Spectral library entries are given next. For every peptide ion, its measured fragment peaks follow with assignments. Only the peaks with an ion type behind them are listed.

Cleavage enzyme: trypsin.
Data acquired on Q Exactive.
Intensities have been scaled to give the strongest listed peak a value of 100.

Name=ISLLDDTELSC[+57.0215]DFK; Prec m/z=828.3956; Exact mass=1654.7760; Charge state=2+
mass/charge  int [%]  assignment
120.0811  24  immonium F
129.1024  38  y1-H2O
130.0865  27  y1-NH3
147.1130  31  y1
173.1289  54  a2
183.1130  21  b2-H2O
199.1806  37  int(LL-CO)
201.1234  77  b2
227.1754  30  int(LL)
229.1183  10  int(LD)
294.1817  25  y2
296.1971  100  b3-H2O
314.2072  28  b3
409.2076  6  y3
510.1674  6  int(SC[+57.0215]DF)
569.2389  25  y4
656.2708  51  y5
769.3546  46  y6
898.3964  27  y7
999.4443  26  y8
1096.4647  6  y9-H2O
1114.4707  38  y9
1211.4843  10  y10-H2O
1229.5007  79  y10
1342.5818  35  y11
1455.6663  11  y12
1542.6959  7  y13
1543.7003  8  y13+i
Match probability: 0.99